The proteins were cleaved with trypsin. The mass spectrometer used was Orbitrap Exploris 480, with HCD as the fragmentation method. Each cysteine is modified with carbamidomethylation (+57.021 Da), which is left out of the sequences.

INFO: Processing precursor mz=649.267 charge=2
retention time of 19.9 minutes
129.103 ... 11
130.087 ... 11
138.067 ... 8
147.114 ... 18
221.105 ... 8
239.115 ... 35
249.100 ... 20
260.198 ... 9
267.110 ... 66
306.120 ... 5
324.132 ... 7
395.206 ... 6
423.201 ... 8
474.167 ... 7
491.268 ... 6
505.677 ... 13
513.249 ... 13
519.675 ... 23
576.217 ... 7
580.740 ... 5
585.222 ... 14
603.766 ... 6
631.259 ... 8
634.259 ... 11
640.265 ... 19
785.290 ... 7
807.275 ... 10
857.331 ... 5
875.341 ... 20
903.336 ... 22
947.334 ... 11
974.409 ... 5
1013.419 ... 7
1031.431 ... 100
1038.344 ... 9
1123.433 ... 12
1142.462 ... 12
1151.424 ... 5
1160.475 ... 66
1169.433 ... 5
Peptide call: HEGVSCDACLK with a sodium ion in place of a proton (+21.982 Da); the site is not settled
P(correct): 90%
Fragment matches: y9 (1031.431), y10 (1160.475), b2 (267.110), a2 (239.115), b9(2+) (519.675), y7 (875.341), b2-H2O (249.100), precursor-H2O(2+) (640.265), y1 (147.114), a10 (1123.433), y10-H2O (1142.462), y1-H2O (129.103), y1-NH3 (130.087), b7 (807.275), b9 (1038.344), y2 (260.198), b4 (423.201), b3 (324.132), y9-H2O (1013.419), b10(2+) (576.217), a4 (395.206), y4 (491.268), y8 (974.409), y7-H2O (857.331), y10(2+) (580.740), b3-H2O (306.120), b10 (1151.424)